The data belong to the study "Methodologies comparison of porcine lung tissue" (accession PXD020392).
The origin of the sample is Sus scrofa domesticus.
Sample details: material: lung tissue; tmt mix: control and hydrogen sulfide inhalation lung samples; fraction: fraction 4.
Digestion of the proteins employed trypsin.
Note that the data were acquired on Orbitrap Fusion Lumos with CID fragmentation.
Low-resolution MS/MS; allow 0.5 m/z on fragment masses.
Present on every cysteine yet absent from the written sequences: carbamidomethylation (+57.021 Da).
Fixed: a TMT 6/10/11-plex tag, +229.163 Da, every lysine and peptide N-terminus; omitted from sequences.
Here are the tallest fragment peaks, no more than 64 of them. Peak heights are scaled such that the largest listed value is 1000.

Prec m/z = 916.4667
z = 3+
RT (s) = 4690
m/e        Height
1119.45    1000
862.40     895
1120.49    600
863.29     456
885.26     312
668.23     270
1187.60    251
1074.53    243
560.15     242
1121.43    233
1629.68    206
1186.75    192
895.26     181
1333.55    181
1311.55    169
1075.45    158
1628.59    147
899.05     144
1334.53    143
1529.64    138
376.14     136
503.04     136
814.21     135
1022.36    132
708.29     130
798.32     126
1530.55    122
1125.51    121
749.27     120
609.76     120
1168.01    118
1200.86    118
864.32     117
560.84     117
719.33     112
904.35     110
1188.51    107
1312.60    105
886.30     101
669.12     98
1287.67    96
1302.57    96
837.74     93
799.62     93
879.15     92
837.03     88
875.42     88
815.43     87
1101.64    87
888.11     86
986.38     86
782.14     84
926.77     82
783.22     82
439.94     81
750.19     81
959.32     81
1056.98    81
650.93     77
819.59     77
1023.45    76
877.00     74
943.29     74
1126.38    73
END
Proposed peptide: IYNEIPDINLDVPHSYSMLER - secure
Mods: only the fixed ones | Elemental formula: C120[13C]4H192N29[15N]O38S | Monoisotopic mass: 2746.3839 Da | Matched intensity: 58% | Bonds covered: 12 of 20 | Taxon: Sus scrofa | Residues whose order the peaks leave open: I1-E4, N9-L10, S17-R21
Marked peaks: 1119.45: y9, 862.40: b5, 1120.49: y9 isotope, 863.29: b5 isotope, 885.26: y7, 1187.60: b8, 1074.53: b7, 560.15: y9^2+, 895.26: y15^2+, 1333.55: y11, 1075.45: b7 isotope, 1334.53: y11 isotope, 1529.64: b11, 1022.36: y8, 708.29: b10^2+, 798.32: y6, 1530.55: b11 isotope, 749.27: b4, 609.76: y10^2+, 1188.51: b8 isotope, 886.30: y7 isotope, 837.74: y14^2+, 959.32: b6, 1056.98: b16^2+, 1023.45: y8 isotope, 943.29: y16^2+